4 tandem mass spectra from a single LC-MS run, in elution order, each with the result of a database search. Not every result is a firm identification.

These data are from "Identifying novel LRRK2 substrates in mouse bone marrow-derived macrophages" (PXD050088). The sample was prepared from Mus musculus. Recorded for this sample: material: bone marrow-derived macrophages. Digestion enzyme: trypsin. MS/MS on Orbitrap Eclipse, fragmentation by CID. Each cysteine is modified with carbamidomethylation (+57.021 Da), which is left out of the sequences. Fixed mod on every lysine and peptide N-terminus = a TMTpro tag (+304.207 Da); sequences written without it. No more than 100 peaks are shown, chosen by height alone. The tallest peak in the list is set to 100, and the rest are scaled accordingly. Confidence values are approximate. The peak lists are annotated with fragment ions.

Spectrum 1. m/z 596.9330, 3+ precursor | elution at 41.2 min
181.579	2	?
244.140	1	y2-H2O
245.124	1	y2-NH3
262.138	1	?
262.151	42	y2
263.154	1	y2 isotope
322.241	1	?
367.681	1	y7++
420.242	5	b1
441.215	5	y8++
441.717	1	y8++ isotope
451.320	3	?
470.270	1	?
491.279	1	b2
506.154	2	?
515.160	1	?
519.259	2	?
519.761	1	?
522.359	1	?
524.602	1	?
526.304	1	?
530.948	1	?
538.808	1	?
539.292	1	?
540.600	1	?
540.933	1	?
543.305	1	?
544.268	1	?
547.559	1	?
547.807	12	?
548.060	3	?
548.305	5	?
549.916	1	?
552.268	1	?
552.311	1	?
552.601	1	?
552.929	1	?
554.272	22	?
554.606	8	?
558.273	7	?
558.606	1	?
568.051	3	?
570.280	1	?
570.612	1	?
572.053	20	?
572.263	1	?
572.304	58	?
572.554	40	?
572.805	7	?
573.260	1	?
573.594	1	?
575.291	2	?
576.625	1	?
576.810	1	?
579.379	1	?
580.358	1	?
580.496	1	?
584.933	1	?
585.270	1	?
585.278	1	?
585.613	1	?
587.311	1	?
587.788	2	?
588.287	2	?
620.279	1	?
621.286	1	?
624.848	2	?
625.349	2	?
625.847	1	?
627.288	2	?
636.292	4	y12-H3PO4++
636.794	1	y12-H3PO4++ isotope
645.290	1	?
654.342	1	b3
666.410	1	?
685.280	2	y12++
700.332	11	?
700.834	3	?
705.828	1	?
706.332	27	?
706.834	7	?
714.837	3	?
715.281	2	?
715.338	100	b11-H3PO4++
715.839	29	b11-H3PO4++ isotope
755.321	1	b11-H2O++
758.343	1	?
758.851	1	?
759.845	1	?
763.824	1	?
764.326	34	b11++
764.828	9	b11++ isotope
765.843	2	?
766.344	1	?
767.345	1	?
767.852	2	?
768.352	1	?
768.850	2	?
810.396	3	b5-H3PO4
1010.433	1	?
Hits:
1. DAYSS[Phospho]FGSRGDSR	uncertain
2. DAYS[Phospho]SFGSRGDSR	uncertain
Localization is not certain.

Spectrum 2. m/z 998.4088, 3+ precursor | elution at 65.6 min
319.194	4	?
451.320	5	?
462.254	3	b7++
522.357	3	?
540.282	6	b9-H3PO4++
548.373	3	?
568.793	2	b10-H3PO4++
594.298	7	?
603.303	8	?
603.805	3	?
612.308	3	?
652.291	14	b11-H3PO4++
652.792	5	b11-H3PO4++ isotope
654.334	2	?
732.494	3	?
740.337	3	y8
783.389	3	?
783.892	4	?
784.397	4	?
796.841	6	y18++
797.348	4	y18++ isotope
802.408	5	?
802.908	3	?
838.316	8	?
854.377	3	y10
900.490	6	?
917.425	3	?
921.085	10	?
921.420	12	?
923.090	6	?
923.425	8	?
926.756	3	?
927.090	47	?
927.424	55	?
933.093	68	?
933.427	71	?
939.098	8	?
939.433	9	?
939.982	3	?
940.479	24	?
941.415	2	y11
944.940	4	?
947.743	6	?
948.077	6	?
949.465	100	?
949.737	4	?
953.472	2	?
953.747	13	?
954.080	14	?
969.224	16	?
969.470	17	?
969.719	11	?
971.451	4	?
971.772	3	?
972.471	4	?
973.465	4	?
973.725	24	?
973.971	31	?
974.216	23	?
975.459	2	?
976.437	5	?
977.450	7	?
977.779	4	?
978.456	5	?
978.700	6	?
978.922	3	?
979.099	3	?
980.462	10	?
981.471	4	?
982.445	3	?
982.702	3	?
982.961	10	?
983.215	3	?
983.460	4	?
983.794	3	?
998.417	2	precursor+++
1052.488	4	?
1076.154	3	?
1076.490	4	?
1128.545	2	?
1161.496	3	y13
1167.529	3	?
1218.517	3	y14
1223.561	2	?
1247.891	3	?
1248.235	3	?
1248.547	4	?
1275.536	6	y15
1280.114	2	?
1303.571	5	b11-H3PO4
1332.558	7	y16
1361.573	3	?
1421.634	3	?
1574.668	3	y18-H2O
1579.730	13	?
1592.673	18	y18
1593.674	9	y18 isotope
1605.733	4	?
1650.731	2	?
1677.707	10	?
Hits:
1. GGSFGGRSS[Phospho]GS[Phospho]PYGGGYGSGGGSGGYGSR	uncertain
2. GGSFGGRS[Phospho]SGS[Phospho]PYGGGYGSGGGSGGYGSR	uncertain
Localization is not certain.

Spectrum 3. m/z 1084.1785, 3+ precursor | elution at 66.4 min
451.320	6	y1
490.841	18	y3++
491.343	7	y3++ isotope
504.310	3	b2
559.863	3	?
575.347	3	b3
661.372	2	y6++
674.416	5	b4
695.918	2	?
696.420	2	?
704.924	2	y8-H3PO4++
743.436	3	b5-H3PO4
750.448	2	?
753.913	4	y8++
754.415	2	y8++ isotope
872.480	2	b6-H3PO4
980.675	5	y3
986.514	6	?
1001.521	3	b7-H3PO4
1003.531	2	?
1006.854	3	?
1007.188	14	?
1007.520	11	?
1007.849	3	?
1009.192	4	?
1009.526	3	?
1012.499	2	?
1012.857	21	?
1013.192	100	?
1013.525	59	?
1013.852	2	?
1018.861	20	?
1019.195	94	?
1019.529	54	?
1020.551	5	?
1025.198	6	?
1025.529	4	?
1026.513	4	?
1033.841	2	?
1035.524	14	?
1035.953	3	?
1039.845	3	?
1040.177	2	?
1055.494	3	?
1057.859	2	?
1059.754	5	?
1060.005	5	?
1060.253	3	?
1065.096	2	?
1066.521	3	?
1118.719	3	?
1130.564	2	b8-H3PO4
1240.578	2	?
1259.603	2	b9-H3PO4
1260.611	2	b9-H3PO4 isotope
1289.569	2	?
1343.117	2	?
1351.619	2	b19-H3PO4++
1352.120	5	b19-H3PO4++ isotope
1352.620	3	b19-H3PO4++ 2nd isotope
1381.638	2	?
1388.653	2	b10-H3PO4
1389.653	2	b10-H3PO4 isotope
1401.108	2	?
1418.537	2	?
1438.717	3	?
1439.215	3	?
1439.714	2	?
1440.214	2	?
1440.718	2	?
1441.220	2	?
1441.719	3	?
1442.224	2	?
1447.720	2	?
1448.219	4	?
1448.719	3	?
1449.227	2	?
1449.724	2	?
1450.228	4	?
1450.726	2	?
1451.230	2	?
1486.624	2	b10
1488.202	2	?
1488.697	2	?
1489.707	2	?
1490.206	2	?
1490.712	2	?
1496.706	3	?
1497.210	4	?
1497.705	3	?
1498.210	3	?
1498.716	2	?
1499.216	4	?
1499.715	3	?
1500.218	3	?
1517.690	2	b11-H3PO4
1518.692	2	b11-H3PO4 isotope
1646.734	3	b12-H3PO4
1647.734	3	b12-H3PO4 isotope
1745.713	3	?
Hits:
1. AQAVS[Phospho]EEEEEEEGQSSS[Phospho]PKK	probable
Monoisotopic mass: 3249.5149 Da | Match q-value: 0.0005

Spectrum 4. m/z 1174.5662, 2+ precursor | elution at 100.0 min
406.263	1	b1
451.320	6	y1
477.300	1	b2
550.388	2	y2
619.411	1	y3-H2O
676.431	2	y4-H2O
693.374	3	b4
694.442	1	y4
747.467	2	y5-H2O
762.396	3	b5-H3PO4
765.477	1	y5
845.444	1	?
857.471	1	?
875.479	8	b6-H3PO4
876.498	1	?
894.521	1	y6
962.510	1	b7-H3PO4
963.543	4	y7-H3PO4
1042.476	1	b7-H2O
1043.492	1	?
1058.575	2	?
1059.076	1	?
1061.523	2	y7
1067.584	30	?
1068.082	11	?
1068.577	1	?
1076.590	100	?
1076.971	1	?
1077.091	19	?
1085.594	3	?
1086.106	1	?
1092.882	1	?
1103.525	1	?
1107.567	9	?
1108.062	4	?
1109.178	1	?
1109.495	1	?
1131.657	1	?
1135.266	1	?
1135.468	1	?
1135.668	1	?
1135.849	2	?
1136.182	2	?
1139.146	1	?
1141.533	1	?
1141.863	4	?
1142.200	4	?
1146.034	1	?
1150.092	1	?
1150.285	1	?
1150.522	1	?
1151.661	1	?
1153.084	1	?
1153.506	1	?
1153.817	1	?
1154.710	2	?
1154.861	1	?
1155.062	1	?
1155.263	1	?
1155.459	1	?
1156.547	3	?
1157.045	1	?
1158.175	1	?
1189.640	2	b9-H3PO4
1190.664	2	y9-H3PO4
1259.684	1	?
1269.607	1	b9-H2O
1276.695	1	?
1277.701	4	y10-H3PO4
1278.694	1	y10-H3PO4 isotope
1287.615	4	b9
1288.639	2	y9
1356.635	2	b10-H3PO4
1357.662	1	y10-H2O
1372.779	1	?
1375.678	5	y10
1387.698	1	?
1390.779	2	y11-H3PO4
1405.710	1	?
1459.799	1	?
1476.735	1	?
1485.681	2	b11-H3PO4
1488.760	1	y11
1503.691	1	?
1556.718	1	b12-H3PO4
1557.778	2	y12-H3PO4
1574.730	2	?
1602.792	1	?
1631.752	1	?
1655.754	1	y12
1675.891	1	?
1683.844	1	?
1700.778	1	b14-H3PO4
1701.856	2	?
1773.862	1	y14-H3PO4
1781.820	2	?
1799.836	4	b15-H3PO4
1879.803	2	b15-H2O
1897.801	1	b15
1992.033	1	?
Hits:
1. TASES[Phospho]ISNLS[Phospho]EAGSVK	probable
2. TASES[Phospho]ISNLSEAGS[Phospho]VK	outside chance
Localization is not certain.
Monoisotopic mass: 2347.1206 Da | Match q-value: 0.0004